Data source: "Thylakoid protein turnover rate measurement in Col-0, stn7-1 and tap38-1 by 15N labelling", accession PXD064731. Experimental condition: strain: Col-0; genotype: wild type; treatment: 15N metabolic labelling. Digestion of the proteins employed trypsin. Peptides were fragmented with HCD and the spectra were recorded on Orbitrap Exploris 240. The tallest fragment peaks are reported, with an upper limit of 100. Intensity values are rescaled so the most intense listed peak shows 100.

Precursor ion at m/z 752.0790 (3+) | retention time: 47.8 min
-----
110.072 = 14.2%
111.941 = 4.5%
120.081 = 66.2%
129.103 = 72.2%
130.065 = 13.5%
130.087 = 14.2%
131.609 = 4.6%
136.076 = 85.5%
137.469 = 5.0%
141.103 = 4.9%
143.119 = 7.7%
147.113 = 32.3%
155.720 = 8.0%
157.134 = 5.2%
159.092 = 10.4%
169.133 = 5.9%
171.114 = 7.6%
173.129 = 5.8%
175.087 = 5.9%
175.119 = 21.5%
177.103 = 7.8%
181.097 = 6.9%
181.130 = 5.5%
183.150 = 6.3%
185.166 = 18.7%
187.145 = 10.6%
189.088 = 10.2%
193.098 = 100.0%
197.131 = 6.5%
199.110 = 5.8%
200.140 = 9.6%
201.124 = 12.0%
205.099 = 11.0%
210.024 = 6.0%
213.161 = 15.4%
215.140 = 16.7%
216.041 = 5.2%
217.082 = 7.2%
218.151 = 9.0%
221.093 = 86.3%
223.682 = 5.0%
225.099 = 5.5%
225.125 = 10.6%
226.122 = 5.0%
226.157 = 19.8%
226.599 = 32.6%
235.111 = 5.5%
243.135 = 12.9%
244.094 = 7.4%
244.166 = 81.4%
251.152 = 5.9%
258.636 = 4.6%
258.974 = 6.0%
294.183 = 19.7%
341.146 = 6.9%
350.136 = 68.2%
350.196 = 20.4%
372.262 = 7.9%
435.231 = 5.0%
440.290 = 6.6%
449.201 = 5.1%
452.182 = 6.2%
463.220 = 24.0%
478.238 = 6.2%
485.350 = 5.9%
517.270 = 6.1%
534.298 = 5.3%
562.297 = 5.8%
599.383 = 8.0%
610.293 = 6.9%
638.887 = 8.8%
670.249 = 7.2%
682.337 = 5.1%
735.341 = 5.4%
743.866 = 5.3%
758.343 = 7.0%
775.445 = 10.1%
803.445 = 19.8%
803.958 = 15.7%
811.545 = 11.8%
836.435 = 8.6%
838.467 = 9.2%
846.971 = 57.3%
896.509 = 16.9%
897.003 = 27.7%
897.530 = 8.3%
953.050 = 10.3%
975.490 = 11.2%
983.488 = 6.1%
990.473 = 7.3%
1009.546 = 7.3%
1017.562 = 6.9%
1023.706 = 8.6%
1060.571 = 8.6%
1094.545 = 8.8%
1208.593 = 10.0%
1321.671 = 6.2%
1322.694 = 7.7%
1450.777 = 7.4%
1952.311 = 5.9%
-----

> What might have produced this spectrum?
1) GYELVSGGTDN[+0.9840]HLVLVNLKPK [90%]

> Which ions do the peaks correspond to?
193.098 a2, 221.093 b2, 136.076 imm. Y, 244.166 y2, 129.103 y1-H2O, 350.136 b3, 846.971 y16²⁺, 147.113 y1, 897.003 y17²⁺ isotope, 463.220 b4, 226.157 y2-H2O, 803.445 y15²⁺, 185.166 internal-LV-CO, 896.509 y17²⁺, 215.140 internal-EL-CO, 213.161 internal-LV, 110.072 imm. H, 130.087 y1-NH3, 243.135 internal-EL, 811.545 y7, 225.125 internal-EL-H2O, 953.050 y18²⁺, 189.088 internal-TD-CO, 838.467 y16-NH3²⁺, 1023.706 y9, 599.383 y5, 372.262 y3, 217.082 internal-TD, 1017.562 y19²⁺, 440.290 internal-LVNL, 485.350 y4, 251.152 internal-HL, 562.297 b5, 534.298 a5